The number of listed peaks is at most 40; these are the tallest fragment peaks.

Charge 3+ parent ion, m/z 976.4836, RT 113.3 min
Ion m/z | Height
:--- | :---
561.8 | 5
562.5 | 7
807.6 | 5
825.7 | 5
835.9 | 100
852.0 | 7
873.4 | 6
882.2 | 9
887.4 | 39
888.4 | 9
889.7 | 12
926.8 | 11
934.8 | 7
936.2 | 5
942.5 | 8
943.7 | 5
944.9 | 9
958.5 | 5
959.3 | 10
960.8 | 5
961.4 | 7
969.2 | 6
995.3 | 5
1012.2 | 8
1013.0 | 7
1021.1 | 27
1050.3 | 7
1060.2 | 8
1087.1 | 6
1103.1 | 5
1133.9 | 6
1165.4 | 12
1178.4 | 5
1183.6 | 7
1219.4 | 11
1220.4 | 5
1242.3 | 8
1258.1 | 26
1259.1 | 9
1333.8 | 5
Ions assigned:
  835.9 y13 2+
  887.4 y6
  1021.1 b18 2+
  1258.1 b11
  889.7 y22 3+
  1165.4 y8
  1219.4 y20 2+
  1259.1 b11 13C
  888.4 y6 13C
  882.2 b16 2+
  1183.6 b21 2+
  1050.3 y7
  1133.9 y18 2+
  1333.8 y22 2+
Matches:
1) FNIDGNNERPTPPPNVDYPLDGEK[TMT6plex] - 0.90
Modified residues: a TMT 6/10/11-plex tag on K24 | Chemical formula: C126[13C]4H196N33[15N]O43 | Calculated monoisotopic mass: 2926.4300 Da | Explained intensity: 62% | Backbone bonds with an ion: 8 of 23 | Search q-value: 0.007 | From protein: Actin-related protein 10 (Actr10, Q9QZB7) | Organism: Mus musculus | Neutral mass: 2926.429 Da | Order not shown by the fragments: F1-N2, I3-D4, G5-N6, N7-T11, P12-V16, P19-D21, G22-K24

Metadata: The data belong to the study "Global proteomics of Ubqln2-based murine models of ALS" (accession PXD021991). The study's record names Homo sapiens and Mus musculus. Enzyme: trypsin. Fragmentation technique: CID. Fragment tolerance: 0.5 m/z.